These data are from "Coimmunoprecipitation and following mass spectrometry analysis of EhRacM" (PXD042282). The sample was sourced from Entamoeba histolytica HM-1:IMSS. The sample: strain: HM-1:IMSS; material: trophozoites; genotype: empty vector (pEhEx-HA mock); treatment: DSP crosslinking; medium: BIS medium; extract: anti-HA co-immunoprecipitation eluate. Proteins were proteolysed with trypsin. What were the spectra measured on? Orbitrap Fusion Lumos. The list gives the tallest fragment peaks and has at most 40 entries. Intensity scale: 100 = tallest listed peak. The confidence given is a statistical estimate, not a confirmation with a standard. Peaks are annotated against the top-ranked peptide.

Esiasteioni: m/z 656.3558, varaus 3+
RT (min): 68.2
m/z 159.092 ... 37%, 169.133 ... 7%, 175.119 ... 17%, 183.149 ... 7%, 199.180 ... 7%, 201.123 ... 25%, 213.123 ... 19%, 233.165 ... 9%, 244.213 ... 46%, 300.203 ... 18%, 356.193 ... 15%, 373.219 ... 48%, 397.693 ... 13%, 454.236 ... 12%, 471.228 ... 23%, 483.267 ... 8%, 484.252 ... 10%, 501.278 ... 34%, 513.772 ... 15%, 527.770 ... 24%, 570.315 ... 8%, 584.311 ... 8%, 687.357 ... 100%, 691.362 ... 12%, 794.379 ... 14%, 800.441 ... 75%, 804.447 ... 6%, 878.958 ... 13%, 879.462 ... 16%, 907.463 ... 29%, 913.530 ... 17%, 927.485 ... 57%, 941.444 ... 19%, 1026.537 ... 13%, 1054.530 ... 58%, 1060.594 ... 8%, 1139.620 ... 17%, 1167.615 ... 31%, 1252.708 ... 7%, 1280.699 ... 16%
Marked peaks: 175.119 [y1 +R], 373.219 [y3 +PT], 501.278 [y4 +Q], 687.357 [y5 +W], 800.441 [y6 +L], 913.530 [y7 +I], 1060.594 [y8 +F], 878.958 [y14++], 927.485 [y15++ +P], 907.463 [b8], 454.236 [b8++], 1054.530 [b9 +F], 527.770 [b9++], 1167.615 [b10 +I], 584.311 [b10++], 1280.699 [b11 +L], 356.193 [y3-NH3], 483.267 [y4-H2O], 484.252 [y4-NH3], 183.149 [a2], 879.462 [a8], 1026.537 [a9], 1139.620 [a10], 1252.708 [a11], 159.092 [W immonium]
First choice: LPERPQGEFILWQPTR
Probability: 99%
Mods: none; Formula: C91H139N25O24; Monoisotopic mass: 1966.0425 Da; Protein: Filopodin, putative (EHI_167130, C4LYB3); Location: 47-62; Protein's organism: Entamoeba histolytica